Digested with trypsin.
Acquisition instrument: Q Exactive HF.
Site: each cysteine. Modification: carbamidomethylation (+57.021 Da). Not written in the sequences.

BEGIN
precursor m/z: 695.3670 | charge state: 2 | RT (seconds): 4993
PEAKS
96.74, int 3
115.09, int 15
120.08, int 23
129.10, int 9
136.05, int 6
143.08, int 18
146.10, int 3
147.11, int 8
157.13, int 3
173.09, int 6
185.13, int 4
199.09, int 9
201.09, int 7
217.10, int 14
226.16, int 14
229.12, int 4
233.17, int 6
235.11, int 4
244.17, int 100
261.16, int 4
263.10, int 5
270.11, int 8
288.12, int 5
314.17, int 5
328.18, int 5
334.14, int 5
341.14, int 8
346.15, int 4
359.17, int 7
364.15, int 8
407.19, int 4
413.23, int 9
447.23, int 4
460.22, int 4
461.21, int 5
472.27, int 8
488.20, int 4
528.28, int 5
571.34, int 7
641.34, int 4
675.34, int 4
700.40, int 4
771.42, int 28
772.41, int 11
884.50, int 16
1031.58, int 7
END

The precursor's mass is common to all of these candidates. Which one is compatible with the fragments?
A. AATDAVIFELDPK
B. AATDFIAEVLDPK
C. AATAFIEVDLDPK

B

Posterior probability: 99%
Identified fragments:
* 147.11 = y1
* 244.17 = y2
* 571.34 = y5
* 771.42 = y7
* 884.50 = y8
* 1031.58 = y9
* 143.08 = b2
* 129.10 = y1-H2O
* 226.16 = y2-H2O
* 341.14 = b4-H2O
* 115.09 = a2
* 157.13 = internal IA-CO
* 173.09 = internal AT
* 185.13 = internal IA
* 201.09 = internal AE
* 229.12 = internal EV
* 233.17 = internal FI-CO
* 235.11 = internal DF-CO
* 261.16 = internal FI
* 263.10 = internal DF
* 288.12 = internal ATD
* 314.17 = internal IAE
* 120.08 = imm. F